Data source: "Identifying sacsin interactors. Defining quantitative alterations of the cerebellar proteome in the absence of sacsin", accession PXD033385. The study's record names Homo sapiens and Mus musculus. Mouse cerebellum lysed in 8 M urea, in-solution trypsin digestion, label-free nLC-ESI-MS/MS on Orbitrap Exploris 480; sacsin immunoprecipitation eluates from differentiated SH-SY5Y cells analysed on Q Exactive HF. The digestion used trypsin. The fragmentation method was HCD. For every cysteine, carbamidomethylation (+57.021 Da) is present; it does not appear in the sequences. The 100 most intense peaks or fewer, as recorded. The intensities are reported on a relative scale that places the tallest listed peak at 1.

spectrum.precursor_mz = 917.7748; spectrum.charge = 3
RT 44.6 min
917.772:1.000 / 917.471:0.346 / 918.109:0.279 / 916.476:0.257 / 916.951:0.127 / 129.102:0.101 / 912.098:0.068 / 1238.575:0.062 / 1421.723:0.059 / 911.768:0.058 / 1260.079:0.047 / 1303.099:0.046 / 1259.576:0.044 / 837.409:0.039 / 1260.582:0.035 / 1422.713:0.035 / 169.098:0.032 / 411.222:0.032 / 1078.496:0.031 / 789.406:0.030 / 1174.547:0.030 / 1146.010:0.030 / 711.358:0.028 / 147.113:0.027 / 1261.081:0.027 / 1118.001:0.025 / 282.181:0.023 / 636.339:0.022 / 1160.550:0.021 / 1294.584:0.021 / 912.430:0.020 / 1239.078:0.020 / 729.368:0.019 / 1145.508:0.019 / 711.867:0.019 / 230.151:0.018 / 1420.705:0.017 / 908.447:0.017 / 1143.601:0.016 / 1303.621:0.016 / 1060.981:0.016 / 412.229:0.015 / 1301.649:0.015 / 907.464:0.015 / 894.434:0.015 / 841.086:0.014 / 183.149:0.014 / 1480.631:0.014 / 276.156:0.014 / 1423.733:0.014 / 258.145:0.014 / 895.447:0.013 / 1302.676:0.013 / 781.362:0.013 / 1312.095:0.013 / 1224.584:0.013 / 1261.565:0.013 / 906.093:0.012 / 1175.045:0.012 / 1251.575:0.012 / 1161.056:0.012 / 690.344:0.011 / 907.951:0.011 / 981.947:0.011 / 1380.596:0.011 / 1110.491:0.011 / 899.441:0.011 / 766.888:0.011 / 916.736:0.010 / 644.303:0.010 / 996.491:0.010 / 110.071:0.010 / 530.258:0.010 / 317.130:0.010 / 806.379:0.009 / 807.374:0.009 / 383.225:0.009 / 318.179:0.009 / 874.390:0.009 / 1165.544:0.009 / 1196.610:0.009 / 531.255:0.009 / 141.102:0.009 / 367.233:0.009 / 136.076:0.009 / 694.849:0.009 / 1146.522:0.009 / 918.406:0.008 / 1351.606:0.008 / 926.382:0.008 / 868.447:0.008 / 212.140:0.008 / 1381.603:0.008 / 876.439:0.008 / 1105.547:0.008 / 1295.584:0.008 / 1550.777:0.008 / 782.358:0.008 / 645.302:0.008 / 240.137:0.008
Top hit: MRAMSLVSSDSEGEQNELRNLQEK
Match probability: 99%
Modifications: none | Monoisotopic mass: 2750.2963 Da | Mass error: +2.3 ppm | Bond coverage: 15 of 23 | Measured neutral mass: 2750.303 Da
Annotation:
917.772 precursor^3+
918.109 precursor^3+ isotope
129.102 y_1-H2O
912.098 precursor-H2O^3+ isotope
1238.575 b_22^2+
911.768 precursor-H2O^3+
1303.099 b_23^2+
837.409 y_14^2+
1078.496 b_10
789.406 b_7
1174.547 b_21^2+
147.113 y_1
1118.001 b_20^2+
636.339 y_10^2+
1294.584 b_12
912.430 precursor-H2O^3+ 2nd isotope
1239.078 b_22^2+ isotope
729.368 y_12^2+
1143.601 y_9
1060.981 b_19^2+
1301.649 y_23-H2O^2+
1480.631 b_14
276.156 y_2
258.145 y_2-H2O
1175.045 b_21^2+ isotope
690.344 b_6
981.947 y_17^2+
1165.544 b_11
1351.606 b_13
926.382 b_17^2+
876.439 b_8
1295.584 b_12 isotope